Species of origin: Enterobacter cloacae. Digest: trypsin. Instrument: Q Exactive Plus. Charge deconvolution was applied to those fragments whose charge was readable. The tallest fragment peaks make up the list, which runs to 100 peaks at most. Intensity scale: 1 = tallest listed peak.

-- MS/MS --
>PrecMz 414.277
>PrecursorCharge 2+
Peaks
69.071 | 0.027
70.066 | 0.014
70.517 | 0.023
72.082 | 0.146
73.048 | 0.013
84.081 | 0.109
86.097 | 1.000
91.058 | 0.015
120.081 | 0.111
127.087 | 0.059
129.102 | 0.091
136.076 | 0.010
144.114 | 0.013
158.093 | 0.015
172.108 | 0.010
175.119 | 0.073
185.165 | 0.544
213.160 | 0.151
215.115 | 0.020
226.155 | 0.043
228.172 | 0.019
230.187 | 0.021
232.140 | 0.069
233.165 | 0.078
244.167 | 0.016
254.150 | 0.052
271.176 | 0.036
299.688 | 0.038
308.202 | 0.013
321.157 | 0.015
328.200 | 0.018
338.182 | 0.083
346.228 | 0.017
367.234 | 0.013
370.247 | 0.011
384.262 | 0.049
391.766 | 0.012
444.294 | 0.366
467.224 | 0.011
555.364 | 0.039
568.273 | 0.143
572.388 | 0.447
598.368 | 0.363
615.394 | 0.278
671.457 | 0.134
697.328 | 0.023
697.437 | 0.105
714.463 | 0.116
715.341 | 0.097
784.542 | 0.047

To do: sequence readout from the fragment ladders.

The precursor appears at m/z 414.277 with charge 2+; its neutral mass is 826.539 Da.

Take water plus a proton (19.018) as the start and read the y series from the C-terminus:
y1 175.119: +156.101 = R
y2 232.140: +57.021 = G
y4 444.294: +212.154 = a gap that could be L/I + V
y5 615.394: +171.100 = K(+43.01)
y6 714.463: +99.069 = V
From the last y ion to the whole peptide (MH+): 113.08 = L/I

Series: b; read from: N-terminus; start: a proton (1.007):
b2 213.160: +212.153 = a gap that could be L/I + V
b3 384.262: +171.102 = K(+43.01)

The steps fix LVK(+43.01)(212.154 Da)GR, where a mass stands for residues that they leave open. Any L could be I.

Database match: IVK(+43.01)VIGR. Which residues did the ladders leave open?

- VI: calculated 212.152, observed 212.154
Whole peptide: calculated 826.539 Da, measured 826.539.

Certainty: fairly high
Interpreted peaks:
* 72.082 = V immonium
* 86.097 = L/I immonium
* 158.093 = y1-NH3
* 175.119 = y1
* 185.165 = a2
* 213.160 = b2
* 215.115 = y2-NH3
* 232.140 = y2
* 233.165 = b4-H2O 2+
* 271.176 = internal VK(+43.01)
* 299.688 = y5-NH3 2+
* 308.202 = y5 2+
* 328.200 = y3-NH3
* 367.234 = b3-NH3
* 370.247 = internal VK(+43.01)V
* 384.262 = b3
* 444.294 = y4
* 598.368 = y5-NH3
* 615.394 = y5
* 697.437 = y6-NH3
* 714.463 = y6